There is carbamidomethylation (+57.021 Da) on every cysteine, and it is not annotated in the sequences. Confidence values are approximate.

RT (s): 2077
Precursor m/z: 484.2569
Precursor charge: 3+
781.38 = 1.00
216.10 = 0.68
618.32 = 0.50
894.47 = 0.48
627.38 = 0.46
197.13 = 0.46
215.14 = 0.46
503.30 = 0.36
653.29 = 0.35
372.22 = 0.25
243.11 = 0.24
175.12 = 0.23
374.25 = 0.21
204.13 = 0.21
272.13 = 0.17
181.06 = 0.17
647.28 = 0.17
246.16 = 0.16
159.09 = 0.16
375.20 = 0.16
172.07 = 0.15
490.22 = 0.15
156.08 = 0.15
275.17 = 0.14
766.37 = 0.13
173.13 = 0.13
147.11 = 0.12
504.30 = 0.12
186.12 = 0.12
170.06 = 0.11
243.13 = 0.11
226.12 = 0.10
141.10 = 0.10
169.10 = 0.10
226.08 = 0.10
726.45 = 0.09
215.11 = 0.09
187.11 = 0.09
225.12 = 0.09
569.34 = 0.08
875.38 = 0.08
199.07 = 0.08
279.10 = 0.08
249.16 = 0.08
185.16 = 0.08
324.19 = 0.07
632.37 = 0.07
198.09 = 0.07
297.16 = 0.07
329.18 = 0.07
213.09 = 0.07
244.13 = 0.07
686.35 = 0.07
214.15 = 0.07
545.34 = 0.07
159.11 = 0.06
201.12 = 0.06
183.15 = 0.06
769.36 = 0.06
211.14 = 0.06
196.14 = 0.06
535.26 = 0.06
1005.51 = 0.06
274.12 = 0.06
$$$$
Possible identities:
1. ELVSQIYDEARK, probability 99%
Modified residues: none
Chemical formula: C63H103N17O22
Calculated monoisotopic mass: 1449.7464 Da
Error: +1.7 ppm
Bonds covered: 6 of 11
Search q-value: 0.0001
Source protein: ATP-dependent RNA helicase DED1 (MMYC01_206606, A0A175VY85)
Species: Madurella mycetomatis
Peak assignments: y_6 at 781.38, y_5 at 618.32, y_7 at 894.47, a_2 at 215.14, y_3 at 374.25, y_1 at 147.11, b_2 at 243.13, b_2-H2O at 225.12, b_3-H2O at 324.19, internal SQI at 329.18

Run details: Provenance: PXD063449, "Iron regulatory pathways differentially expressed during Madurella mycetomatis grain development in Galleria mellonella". The sample was prepared from Madurella mycetomatis. The sample: strain: MM55; material: mycelia; treatment: iron limitation; time: 7 days; medium: iron-deplete yeast nitrogen base with glucose and glutamine, pH 6.5; extract: SDS lysate, FASP tryptic digest. Protein digestion was performed with trypsin. The measurements used Q Exactive as the mass spectrometer and HCD for fragmentation.